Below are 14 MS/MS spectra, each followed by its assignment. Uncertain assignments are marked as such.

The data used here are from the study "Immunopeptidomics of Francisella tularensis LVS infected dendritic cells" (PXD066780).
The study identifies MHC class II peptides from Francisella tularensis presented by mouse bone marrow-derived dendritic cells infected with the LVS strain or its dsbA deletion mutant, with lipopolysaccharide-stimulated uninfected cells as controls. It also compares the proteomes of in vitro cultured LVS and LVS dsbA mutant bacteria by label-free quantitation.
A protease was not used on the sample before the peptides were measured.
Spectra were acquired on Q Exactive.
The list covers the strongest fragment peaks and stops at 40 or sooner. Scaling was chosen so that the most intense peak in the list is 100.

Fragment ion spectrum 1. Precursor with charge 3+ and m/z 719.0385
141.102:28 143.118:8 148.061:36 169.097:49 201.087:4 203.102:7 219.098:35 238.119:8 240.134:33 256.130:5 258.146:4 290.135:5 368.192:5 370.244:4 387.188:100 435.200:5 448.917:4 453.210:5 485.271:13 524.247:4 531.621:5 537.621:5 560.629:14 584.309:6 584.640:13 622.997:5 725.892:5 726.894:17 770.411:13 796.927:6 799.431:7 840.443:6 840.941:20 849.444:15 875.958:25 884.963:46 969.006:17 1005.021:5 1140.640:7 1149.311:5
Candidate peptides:
* GIKADKADKAAASGPASASAPAAE, very likely, 90%
PTMs: none
Calculated mass: 2154.0917 Da
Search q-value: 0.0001
From protein: Integral membrane protein 2C (Itm2c, Q91VK4)
Taxon: Mus musculus
Stretches of unproven order: G1-A4, K6-D8, K9-A12, S13-A16, A18-S19
Peak annotations: b3-H2O 2+ = 141.102, a2 = 143.118, y1 = 148.061, int(PA) = 169.097, y2-H2O = 201.087, y2 = 219.098, int(PAS-H2O) = 238.119, int(APA) = 240.134, int(PAS) = 256.130, y3 = 290.135, b4 = 370.244, y4 = 387.188, b5 = 485.271, b16 2+ = 726.894, b17 2+ = 770.411, b18-H2O 2+ = 796.927, b8 = 799.431, b19-H2O 2+ = 840.443, b19 2+ = 849.444, b20-H2O 2+ = 875.958, b20 2+ = 884.963, b22 2+ = 969.006, b12 = 1140.640

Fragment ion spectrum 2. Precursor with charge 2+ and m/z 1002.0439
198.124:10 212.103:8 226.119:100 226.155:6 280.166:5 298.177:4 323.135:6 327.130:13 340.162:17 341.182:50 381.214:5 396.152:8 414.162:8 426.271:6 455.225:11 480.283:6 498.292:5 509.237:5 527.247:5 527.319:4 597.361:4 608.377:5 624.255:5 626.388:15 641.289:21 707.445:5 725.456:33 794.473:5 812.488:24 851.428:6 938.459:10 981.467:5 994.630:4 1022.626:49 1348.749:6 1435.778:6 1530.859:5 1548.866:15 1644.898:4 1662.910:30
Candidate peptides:
* KPTVTVVSPLPNDSINPQP, near certain, 99%
PTMs: none
Calculated mass: 2002.0735 Da
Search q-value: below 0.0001
From protein: Protein EVI2B (Evi2b, Q8VD58)
Taxon: Mus musculus
Stretches of unproven order: K1-P2, T3-V4, P9-L10, P11-D13, P17-P19
Peak annotations: int(PN) = 212.103, y2-H2O = 226.119, b2 = 226.155, int(PTV-H2O) = 280.166, int(PTV) = 298.177, int(PND) = 327.130, int(NPQ) = 340.162, y3 = 341.182, int(PNDS) = 414.162, b4 = 426.271, y4 = 455.225, int(PTVTV) = 498.292, int(PNDSI) = 527.247, b5 = 527.319, int(PTVTVV) = 597.361, b6-H2O = 608.377, b6 = 626.388, int(PNDSIN) = 641.289, b7-H2O = 707.445, b7 = 725.456, b8-H2O = 794.473, b8 = 812.488, y9 = 981.467, a10 = 994.630, b10 = 1022.626, b13 = 1348.749, b14 = 1435.778, b15-H2O = 1530.859, b15 = 1548.866, b16-H2O = 1644.898, b16 = 1662.910

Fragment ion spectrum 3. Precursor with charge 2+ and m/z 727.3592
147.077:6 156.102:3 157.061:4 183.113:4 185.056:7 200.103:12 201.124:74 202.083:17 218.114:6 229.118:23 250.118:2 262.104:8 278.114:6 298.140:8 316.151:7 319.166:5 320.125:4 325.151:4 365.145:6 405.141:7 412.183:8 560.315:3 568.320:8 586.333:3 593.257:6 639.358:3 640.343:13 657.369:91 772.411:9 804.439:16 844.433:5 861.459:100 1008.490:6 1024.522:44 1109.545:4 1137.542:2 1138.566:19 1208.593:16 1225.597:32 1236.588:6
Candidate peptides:
* DISNYGFPRSVQA, near certain, 99%
PTMs: none
Calculated mass: 1452.6997 Da
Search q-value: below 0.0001
From protein: Neutrophil collagenase (Mmp8, O70138)
Taxon: Mus musculus
Stretches of unproven order: D1-I2, R9-S10, Q12-A13
Peak annotations: y2-H2O = 200.103, a2 = 201.124, int(SN) = 202.083, y2 = 218.114, b2 = 229.118, int(NY-CO) = 250.118, int(NY) = 278.114, b3-H2O = 298.140, b3 = 316.151, int(SNY) = 365.145, b4-H2O = 412.183, y5 = 560.315, int(PRSVQ) = 568.320, b5 = 593.257, y6-H2O = 639.358, y6-NH3 = 640.343, y6 = 657.369, y7 = 804.439, y8-NH3 = 844.433, y8 = 861.459, y9 = 1024.522, a10 = 1109.545, b10 = 1137.542, y10 = 1138.566, y11 = 1225.597

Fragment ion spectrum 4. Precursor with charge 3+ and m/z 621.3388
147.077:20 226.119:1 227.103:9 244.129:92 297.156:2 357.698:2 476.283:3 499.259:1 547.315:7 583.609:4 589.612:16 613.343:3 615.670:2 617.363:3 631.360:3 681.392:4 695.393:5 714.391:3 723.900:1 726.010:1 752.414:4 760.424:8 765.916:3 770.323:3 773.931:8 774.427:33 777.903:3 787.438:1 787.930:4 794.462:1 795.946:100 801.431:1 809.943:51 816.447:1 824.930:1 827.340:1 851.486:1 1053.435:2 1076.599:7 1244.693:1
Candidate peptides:
* TNLRRVAGPQPAQTGAPQ, very likely, 90%
PTMs: none
Calculated mass: 1860.9918 Da
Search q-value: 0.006
Stretches of unproven order: T1-Q10, P11-A12, T14-G15
Peak annotations: y1 = 147.077, y2-H2O = 226.119, y2-NH3 = 227.103, y2 = 244.129, y3-H2O = 297.156, b10 2+ = 547.315, b12 2+ = 631.360, b13 2+ = 695.393, b15-NH3 2+ = 765.916, b15 2+ = 774.427, b7-NH3 = 794.462, b16-NH3 2+ = 801.431, b16 2+ = 809.943, b8-NH3 = 851.486, b10-NH3 = 1076.599, b12-NH3 = 1244.693

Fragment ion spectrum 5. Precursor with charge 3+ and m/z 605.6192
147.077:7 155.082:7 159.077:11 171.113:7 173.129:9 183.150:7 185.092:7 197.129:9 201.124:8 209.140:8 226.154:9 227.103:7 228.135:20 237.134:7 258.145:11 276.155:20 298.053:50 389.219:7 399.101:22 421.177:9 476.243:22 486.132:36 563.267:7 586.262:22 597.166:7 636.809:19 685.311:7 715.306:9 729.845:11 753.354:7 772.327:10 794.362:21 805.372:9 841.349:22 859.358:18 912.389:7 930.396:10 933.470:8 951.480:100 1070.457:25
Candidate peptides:
* GGIEADASYPYKATDEK, very likely, 90%
PTMs: none
Calculated mass: 1813.8370 Da
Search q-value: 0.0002
From protein: Cathepsin S (Ctss, O70370)
Taxon: Mus musculus
Stretches of unproven order: G1-I3, A5-D6, A7-Y9, P10-K12, A13-D15, E16-K17
Peak annotations: b3 = 228.135, y2-H2O = 258.145, y2 = 276.155, int(PYK) = 389.219, y8 2+ = 476.243, y5 = 563.267, y11 2+ = 636.809, y12-H2O 2+ = 685.311, y13 2+ = 729.845, y14 2+ = 794.362, y8-H2O = 933.470, y8 = 951.480

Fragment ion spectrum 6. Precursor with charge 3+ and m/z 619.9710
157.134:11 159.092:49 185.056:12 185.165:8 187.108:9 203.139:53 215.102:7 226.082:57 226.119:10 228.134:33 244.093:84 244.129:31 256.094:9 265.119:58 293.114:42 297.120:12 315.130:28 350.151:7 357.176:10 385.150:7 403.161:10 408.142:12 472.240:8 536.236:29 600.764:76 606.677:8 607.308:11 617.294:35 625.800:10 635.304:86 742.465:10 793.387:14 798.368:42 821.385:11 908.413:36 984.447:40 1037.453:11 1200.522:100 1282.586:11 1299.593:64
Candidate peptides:
* YEDKVYWTDVINEAI, near certain, 99%
PTMs: none
Calculated mass: 1856.8832 Da
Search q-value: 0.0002
From protein: Low-density lipoprotein receptor (Ldlr, P35951)
Taxon: Mus musculus
Stretches of unproven order: Y1-E2, T8-D9, I11-E13, A14-I15
Peak annotations: immonium W = 159.092, int(DV-CO) = 187.108, y2 = 203.139, int(DV) = 215.102, int(NE-H2O) = 226.082, int(IN) = 228.134, int(NE) = 244.093, int(DK) = 244.129, a2 = 265.119, b2 = 293.114, int(NEA-H2O) = 297.120, int(NEA) = 315.130, int(YW) = 350.151, int(INE) = 357.176, int(WTD-H2O) = 385.150, int(WTD) = 403.161, b3 = 408.142, int(EDKV) = 472.240, b4 = 536.236, b9 2+ = 600.764, a5 = 607.308, b5-H2O = 617.294, b5 = 635.304, b6 = 798.368, b7 = 984.447, b9 = 1200.522, b10 = 1299.593

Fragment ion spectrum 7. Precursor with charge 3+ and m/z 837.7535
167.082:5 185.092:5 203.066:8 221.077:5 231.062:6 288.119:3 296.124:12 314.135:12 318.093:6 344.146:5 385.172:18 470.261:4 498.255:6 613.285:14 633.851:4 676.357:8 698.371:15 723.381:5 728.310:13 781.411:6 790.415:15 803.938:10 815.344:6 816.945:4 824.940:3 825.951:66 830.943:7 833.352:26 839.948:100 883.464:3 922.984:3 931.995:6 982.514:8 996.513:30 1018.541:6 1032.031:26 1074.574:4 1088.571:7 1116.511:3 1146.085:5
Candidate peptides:
* TPARAPETRSQVTPSVPSEALDDS, very likely, 90%
PTMs: none
Calculated mass: 2510.2249 Da
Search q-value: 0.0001
Stretches of unproven order: T1-E7, T8-T13, P14-S15, P17-S18, D23-S24
Peak annotations: int(PS-H2O) = 167.082, int(PS) = 185.092, y2-H2O = 203.066, y2 = 221.077, int(DD) = 231.062, int(SEA) = 288.119, int(PSE-H2O) = 296.124, int(PSE) = 314.135, y3-H2O = 318.093, int(LDD) = 344.146, int(PSEA) = 385.172, int(PSEAL) = 498.255, int(PSEALD) = 613.285, b13 2+ = 698.371, b7 = 723.381, b15-H2O 2+ = 781.411, b15 2+ = 790.415, y8-H2O = 815.344, b16-H2O 2+ = 830.943, y8 = 833.352, b16 2+ = 839.948, b18-H2O 2+ = 922.984, b18 2+ = 931.995, b19 2+ = 996.513, b20 2+ = 1032.031, b21 2+ = 1088.571, y11 = 1116.511, b22 2+ = 1146.085

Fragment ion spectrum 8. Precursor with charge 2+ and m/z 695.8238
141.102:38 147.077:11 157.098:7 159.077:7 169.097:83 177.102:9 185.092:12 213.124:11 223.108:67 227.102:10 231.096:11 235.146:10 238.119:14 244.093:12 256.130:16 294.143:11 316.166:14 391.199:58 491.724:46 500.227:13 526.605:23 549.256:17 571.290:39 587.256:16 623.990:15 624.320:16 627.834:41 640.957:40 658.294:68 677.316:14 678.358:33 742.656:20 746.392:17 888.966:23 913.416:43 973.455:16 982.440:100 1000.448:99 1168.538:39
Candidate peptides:
* FGTGHSAPSASPAFG, near certain, 99%
PTMs: none
Calculated mass: 1389.6313 Da
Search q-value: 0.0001
From protein: Nuclear pore complex protein Nup153 (Nup153, E9Q3G8)
Taxon: Mus musculus
Stretches of unproven order: F1-H5, P8-A10, F14-G15
Peak annotations: int(AP-CO) = 141.102, int(PS-CO) = 157.098, int(GT) = 159.077, int(AP) = 169.097, a2 = 177.102, int(PS) = 185.092, y2 = 223.108, int(SAP-H2O) = 238.119, int(SAP) = 256.130, y3 = 294.143, int(PAF) = 316.166, y4 = 391.199, b11-H2O 2+ = 491.724, b5 = 500.227, b6 = 587.256, b7 = 658.294, b10 = 913.416, b11-H2O = 982.440, b11 = 1000.448, b13 = 1168.538

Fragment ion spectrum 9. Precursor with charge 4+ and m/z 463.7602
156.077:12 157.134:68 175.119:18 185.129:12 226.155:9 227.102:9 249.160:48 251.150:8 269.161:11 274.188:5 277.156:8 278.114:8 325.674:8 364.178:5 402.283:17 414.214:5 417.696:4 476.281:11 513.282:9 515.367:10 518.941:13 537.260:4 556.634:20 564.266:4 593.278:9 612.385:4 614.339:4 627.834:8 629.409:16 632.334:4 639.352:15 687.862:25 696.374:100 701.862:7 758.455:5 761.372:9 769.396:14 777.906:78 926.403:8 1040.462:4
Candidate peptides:
* AILYNYREAENLKVR, near certain, 99%
PTMs: none
Calculated mass: 1851.0003 Da
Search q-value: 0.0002
From protein: Complement C3 (C3, Q2UVX4)
Taxon: Bos taurus
Stretches of unproven order: A1-I2, Y6-A9
Peak annotations: a2 = 157.134, y1 = 175.119, b2 = 185.129, int(LY-CO) = 249.160, y2 = 274.188, int(LY) = 277.156, int(YN) = 278.114, y3 = 402.283, y4 = 515.367, y12 3+ = 518.941, y13 3+ = 556.634, y5-NH3 = 612.385, y5 = 629.409, y10 2+ = 639.352, y11-NH3 2+ = 687.862, y11 2+ = 696.374, y6 = 758.455, y12-NH3 2+ = 769.396, y12 2+ = 777.906

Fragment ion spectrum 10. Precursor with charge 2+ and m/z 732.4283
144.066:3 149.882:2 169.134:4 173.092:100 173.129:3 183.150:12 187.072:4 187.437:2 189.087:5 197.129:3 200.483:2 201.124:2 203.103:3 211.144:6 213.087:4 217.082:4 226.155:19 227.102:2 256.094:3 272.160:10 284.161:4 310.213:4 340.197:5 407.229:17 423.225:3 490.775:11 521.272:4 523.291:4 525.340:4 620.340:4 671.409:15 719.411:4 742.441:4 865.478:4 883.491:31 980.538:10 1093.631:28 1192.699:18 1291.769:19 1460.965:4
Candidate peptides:
* KSLTIQPDPIVVPG, very likely, 90%
PTMs: none
Calculated mass: 1462.8395 Da
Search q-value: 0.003
From protein: Ganglioside GM2 activator (Gm2a, Q60648)
Taxon: Mus musculus
Stretches of unproven order: K1-Q6, P7-D8, P13-G14
Peak annotations: int(VP-CO) = 169.134, y2 = 173.092, int(SL-CO) = 173.129, int(PI-CO) = 183.150, int(VP) = 197.129, int(SL) = 201.124, int(PI) = 211.144, int(PD) = 213.087, y3 = 272.160, int(PIV) = 310.213, int(PDPI) = 423.225, b9 2+ = 490.775, b5-H2O = 525.340, b6 = 671.409, b8-H2O = 865.478, b8 = 883.491, b9 = 980.538, b10 = 1093.631, b11 = 1192.699, b12 = 1291.769

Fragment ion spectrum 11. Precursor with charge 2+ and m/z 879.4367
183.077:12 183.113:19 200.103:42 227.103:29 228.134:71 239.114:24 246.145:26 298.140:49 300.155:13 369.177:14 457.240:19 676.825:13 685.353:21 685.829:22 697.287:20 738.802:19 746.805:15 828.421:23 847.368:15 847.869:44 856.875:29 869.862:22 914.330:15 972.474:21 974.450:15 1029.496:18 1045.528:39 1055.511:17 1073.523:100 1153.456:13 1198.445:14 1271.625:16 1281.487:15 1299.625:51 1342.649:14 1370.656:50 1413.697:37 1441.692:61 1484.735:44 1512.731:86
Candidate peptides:
* VSNEELRGSTPEAAAQV, very likely, 90%
PTMs: none
Calculated mass: 1756.8592 Da
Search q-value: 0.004
From protein: Elongation factor 1-gamma (Eef1g, Q9D8N0)
Taxon: Mus musculus
Stretches of unproven order: V1-R7, G8-S9, P11-E12, Q16-V17
Peak annotations: int(AQ) = 200.103, int(PE) = 227.103, y2-H2O = 228.134, y2 = 246.145, int(PEA) = 298.140, y3-NH3 = 300.155, int(PEAA) = 369.177, b13-H2O 2+ = 676.825, y7 = 685.353, b13 2+ = 685.829, b7 = 828.421, b9 = 972.474, a10 = 1045.528, b10-H2O = 1055.511, b10 = 1073.523, a12 = 1271.625, b12 = 1299.625, b13 = 1370.656, a14 = 1413.697, b14 = 1441.692, a15 = 1484.735, b15 = 1512.731

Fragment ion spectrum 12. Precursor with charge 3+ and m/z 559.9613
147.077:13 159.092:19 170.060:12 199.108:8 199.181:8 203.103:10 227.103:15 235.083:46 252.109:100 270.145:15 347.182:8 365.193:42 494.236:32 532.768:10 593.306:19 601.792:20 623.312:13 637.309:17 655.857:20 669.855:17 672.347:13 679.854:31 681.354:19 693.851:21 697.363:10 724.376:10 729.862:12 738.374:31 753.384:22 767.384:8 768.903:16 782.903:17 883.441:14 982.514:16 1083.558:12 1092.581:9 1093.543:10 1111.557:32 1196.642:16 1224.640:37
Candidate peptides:
* NHIEVWERPLSNLA, near certain, 99%
PTMs: none
Calculated mass: 1676.8635 Da
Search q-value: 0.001
From protein: Alpha-galactosidase A (Gla, P51569)
Taxon: Mus musculus
Stretches of unproven order: N1-H2, W6-R8, P9-S11, L13-A14
Peak annotations: immonium W = 159.092, b2-NH3 = 235.083, b2 = 252.109, b3-H2O = 347.182, b3 = 365.193, b4 = 494.236, b8 2+ = 532.768, b5 = 593.306, b11-H2O 2+ = 672.347, b11 2+ = 681.354, b12-NH3 2+ = 729.862, b12 2+ = 738.374

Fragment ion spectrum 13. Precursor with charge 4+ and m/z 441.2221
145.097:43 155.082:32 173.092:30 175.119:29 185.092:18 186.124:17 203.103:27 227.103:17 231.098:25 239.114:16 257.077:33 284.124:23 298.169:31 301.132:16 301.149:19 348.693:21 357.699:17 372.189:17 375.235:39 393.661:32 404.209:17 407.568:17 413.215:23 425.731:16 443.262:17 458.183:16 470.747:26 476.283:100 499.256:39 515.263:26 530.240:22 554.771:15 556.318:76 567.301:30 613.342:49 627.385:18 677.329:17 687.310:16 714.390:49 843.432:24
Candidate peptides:
* ATEEKYHEALAKGDVT, toss-up, 60%
* something else, toss-up, 40%
Peak annotations: a2 = 145.097, b2-H2O = 155.082, b2 = 173.092, b3-H2O = 284.124, b9 2+ = 530.240

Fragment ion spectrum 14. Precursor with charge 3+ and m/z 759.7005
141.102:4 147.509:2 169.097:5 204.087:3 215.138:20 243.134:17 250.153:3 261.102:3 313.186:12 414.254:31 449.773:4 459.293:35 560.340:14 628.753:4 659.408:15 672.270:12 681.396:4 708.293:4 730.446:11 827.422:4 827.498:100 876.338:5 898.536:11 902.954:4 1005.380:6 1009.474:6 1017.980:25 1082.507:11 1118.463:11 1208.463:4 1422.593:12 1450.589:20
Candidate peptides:
* IEDDSGRETDSSSAPAVTPSKK, very likely, 90%
PTMs: none
Calculated mass: 2276.0768 Da
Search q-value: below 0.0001
From protein: Ubiquitin carboxyl-terminal hydrolase 14 (Usp14, Q9JMA1)
Taxon: Mus musculus
Stretches of unproven order: S5-D10, P19-K22
Peak annotations: int(AP-CO) = 141.102, int(AP) = 169.097, a2 = 215.138, b2 = 243.134, int(PSK) = 313.186, y8 2+ = 414.254, y9 2+ = 449.773, y4 = 459.293, y5 = 560.340, y6 = 659.408, y7 = 730.446, y8 = 827.498, y9 = 898.536, y18 2+ = 902.954, y20-NH3 2+ = 1009.474, y20 2+ = 1017.980, y21 2+ = 1082.507, b10 = 1118.463, a14 = 1422.593, b14 = 1450.589